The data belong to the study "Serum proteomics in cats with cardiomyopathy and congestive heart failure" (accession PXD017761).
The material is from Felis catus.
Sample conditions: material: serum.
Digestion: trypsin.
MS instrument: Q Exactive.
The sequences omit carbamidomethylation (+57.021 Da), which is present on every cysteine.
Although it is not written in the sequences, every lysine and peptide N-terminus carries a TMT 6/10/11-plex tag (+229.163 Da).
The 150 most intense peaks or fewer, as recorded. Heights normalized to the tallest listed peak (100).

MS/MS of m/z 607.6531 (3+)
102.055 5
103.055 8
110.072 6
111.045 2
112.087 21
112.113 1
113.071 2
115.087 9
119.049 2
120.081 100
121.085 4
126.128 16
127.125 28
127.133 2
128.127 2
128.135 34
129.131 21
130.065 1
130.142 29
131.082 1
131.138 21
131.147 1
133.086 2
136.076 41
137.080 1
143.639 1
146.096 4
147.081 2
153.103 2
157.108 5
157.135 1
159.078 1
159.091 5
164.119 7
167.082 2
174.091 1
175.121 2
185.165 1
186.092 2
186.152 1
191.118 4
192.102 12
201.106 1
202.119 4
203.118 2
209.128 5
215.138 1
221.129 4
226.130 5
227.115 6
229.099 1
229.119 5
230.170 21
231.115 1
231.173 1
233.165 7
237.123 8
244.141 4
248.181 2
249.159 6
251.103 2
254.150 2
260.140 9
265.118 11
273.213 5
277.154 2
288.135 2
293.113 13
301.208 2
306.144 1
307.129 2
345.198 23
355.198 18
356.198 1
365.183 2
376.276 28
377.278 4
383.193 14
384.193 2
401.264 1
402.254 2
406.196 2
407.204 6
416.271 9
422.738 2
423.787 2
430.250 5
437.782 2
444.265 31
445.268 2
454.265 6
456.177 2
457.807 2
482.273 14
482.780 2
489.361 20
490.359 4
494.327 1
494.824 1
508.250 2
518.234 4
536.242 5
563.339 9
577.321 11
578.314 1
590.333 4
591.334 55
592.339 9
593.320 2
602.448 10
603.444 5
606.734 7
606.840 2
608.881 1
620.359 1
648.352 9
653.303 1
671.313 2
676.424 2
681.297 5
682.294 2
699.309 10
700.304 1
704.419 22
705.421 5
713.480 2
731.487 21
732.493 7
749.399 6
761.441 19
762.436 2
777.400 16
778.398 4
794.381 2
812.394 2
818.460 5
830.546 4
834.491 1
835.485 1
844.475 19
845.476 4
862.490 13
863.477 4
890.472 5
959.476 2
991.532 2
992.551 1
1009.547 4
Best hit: DVFLGTFLYEYS[Dehydrated]R
ID confidence: 0.80
Observed mass: 1819.937 Da
Fragment assignments: 120.08 (imm. F), 591.33 (b3), 136.08 (imm. Y), 128.14 (tag reporter), 444.27 (b2), 130.14 (tag reporter), 127.13 (tag reporter), 345.20 (b1), 704.42 (b4), 112.09 (imm. R-NH3), 131.14 (tag reporter), 230.17 (intact tag), 129.13 (tag reporter), 844.48 (b6-H2O), 761.44 (b5), 126.13 (tag reporter), 862.49 (b6), 293.11 (internal YE), 265.12 (internal YE-CO), 699.31 (y5), 592.34 (b3 isotope), 563.34 (a3), 416.27 (a2), 407.20 (y3), 249.16 (internal LY-CO), 227.12 (y2-NH3), 536.24 (y4), 226.13 (y2-H2O), 157.11 (y1-H2O), 705.42 (b4 isotope), 681.30 (y5-H2O), 102.06 (imm. E), 121.09 (imm. F isotope), 244.14 (y2), 518.23 (y4-H2O), 845.48 (b6-H2O isotope), 812.39 (y6), 277.15 (internal LY), 445.27 (b2 isotope), 676.42 (a4), 406.20 (internal LYE), 456.18 (internal YEY), 128.13 (tag reporter), 175.12 (y1), 794.38 (y6-H2O), 127.13 (tag reporter), 288.14 (internal GTF-H2O), 682.29 (y5-H2O isotope), 137.08 (imm. Y isotope), 231.17 (intact tag isotope), 834.49 (a6), 159.08 (internal GT), 131.08 (internal GT-CO), 306.14 (internal GTF), 131.15 (tag reporter)